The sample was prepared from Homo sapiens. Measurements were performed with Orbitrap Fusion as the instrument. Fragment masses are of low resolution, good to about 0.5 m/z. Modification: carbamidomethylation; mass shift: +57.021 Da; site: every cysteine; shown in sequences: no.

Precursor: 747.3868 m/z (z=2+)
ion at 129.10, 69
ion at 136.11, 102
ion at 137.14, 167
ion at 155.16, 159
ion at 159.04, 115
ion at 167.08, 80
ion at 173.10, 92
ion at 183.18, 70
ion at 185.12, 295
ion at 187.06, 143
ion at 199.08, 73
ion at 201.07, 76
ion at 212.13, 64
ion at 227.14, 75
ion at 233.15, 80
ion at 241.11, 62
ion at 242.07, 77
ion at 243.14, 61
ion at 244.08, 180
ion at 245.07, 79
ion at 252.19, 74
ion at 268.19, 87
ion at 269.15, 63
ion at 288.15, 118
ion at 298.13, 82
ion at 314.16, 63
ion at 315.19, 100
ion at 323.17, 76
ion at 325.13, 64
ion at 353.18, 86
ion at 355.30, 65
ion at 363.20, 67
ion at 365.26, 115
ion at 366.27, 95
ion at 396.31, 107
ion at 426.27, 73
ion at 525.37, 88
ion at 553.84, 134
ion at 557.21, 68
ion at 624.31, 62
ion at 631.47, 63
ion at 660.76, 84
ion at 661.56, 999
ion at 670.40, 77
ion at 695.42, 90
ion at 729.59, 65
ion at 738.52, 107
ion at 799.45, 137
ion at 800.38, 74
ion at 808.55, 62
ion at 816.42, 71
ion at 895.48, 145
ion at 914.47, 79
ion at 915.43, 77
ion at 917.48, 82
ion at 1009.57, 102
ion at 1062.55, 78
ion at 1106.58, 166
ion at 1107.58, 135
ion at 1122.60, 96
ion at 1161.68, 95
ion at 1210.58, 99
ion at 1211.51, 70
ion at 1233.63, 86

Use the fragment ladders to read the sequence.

The precursor at m/z 747.3868 with charge 2+ has a neutral mass of 1492.759 Da.

y series from the C-terminal end, starting value H2O + H+ (19.018):
y? 185.12: +166.10 = a gap (residues unknown)
y? 355.30: +170.18 = a gap that could be A + V, or G + L/I
y? 426.27: +70.97 = A
y? 557.21: +130.94 = M
y? 670.40: +113.19 = L/I
y? 799.45: +129.05 = E
y? 914.47: +115.02 = D
The gap from the last y ion to the whole peptide (MH+) is 579.30, which corresponds to a gap (residues unknown)

The b series is read from the N-terminus and starts from a proton (1.007):
b2 173.10: +172.09 = a gap that could be A + T, or D + G
b3 244.08: +70.98 = A
b4 315.19: +71.11 = A
b? 695.42: +380.23 = a gap (residues unknown)
b? 1210.58: +515.16 = a gap (residues unknown)
(MH+ - H2O) less the final b ion: 265.18 = a gap that could be H + K/Q

Across the two ladders, b 315.19 to the complement of y 914.47: 265.11 = a gap that could be H + K/Q
Across the two ladders, b 1210.58 to the complement of y 355.30: 71.11 = A
Across the two ladders, b 1210.58 to the complement of y 185.12: 99.07 = V

So far the sequence reads [172.09 Da]AA[265.11 Da]DELMAAV[166.10 Da], with masses in place of the unread parts. L stands for leucine or isoleucine, which have the same mass.

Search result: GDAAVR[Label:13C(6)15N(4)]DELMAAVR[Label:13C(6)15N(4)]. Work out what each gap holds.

172.09 Da is GD, whose residues add up to 172.048.
265.11 Da is VR[Label:13C(6)15N(4)], whose residues add up to 265.178.
166.10 Da is R[Label:13C(6)15N(4)], whose residues add up to 166.109.
Its calculated mass is 1492.757 Da, and the precursor gives 1492.759.

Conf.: 0.99
Peak annotations: b_2-H2O+ (155.16) | y_1-H2O+ (167.08) | b_2+ (173.10) | y_1+ (185.12) | b_3+ (244.08) | b_4-NH3+ (298.13) | b_4+ (315.19) | y_3+ (355.30) | b_5-H2O+ (396.31) | y_4+ (426.27) | y_5+ (557.21) | y_12++ (661.56) | y_6+ (670.40) | b_7+ (695.42) | parent-H2O++ (738.52) | y_7+ (799.45) | y_7+ iso1 (800.38) | y_8+ (914.47) | y_9-H2O+ (1062.55) | b_11-NH3+ (1122.60) | y_10-H2O+ (1161.68) | b_12+ (1210.58) | b_12+ iso1 (1211.51) | y_11-NH3+ (1233.63)